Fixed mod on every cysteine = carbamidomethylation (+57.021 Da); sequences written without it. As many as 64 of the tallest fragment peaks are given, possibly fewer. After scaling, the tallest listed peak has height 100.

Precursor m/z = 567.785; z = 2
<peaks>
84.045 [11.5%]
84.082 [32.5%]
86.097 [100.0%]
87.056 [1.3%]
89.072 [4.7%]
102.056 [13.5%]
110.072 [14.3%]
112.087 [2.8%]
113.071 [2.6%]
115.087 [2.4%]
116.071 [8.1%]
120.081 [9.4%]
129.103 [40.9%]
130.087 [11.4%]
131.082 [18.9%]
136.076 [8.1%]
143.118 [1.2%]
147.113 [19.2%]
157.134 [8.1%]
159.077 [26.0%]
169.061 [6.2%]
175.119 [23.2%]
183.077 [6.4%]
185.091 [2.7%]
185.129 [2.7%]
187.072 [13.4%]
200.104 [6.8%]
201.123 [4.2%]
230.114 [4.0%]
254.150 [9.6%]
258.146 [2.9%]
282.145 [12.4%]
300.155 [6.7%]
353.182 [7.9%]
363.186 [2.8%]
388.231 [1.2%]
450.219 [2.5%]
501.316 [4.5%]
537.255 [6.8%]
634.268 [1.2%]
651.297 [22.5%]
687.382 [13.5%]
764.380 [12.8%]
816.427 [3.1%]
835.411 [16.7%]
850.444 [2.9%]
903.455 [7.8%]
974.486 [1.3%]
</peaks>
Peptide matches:
1. EGIAINSSSEK: 0.99
Intensity explained: 70% | Bond coverage: 8 of 10 | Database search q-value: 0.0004 | Precursor neutral mass: 1133.555 Da | Order taken from the database: E1-G2, S9-E10
Peaks accounted for:
<peaks>
84.045 [11.5%] immonium E-H2O
84.082 [32.5%] immonium K-NH3
86.097 [100.0%] immonium L/I
87.056 [1.3%] immonium N
89.072 [4.7%] ?
102.056 [13.5%] a1
110.072 [14.3%] ?
112.087 [2.8%] ?
113.071 [2.6%] ?
115.087 [2.4%] ?
116.071 [8.1%] ?
120.081 [9.4%] ?
129.103 [40.9%] y1-H2O
130.087 [11.4%] y1-NH3
131.082 [18.9%] ?
136.076 [8.1%] ?
143.118 [1.2%] ?
147.113 [19.2%] y1
157.134 [8.1%] internal IA-CO
159.077 [26.0%] a2
169.061 [6.2%] b2-H2O
175.119 [23.2%] ?
183.077 [6.4%] ?
185.091 [2.7%] ?
185.129 [2.7%] internal IA
187.072 [13.4%] b2
200.104 [6.8%] ?
201.123 [4.2%] ?
230.114 [4.0%] ?
254.150 [9.6%] ?
258.146 [2.9%] y2-H2O
282.145 [12.4%] b3-H2O
300.155 [6.7%] b3
353.182 [7.9%] b4-H2O
363.186 [2.8%] y3
388.231 [1.2%] ?
450.219 [2.5%] y4
501.316 [4.5%] ?
537.255 [6.8%] y5
634.268 [1.2%] y6-NH3
651.297 [22.5%] y6
687.382 [13.5%] ?
764.380 [12.8%] y7
816.427 [3.1%] ?
835.411 [16.7%] y8
850.444 [2.9%] ?
903.455 [7.8%] ?
974.486 [1.3%] ?
</peaks>

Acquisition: Origin (species): Leishmania mexicana MHOM/GT/2001/U1103. Recorded for this sample: run type: fraction series; time: promastigote stage; material: deflagellated cell bodies; extract: detergent-soluble (1% octylglucoside supernatant); fraction: gel slice 3. Protease used: trypsin. Measurements were performed with Q Exactive as the instrument.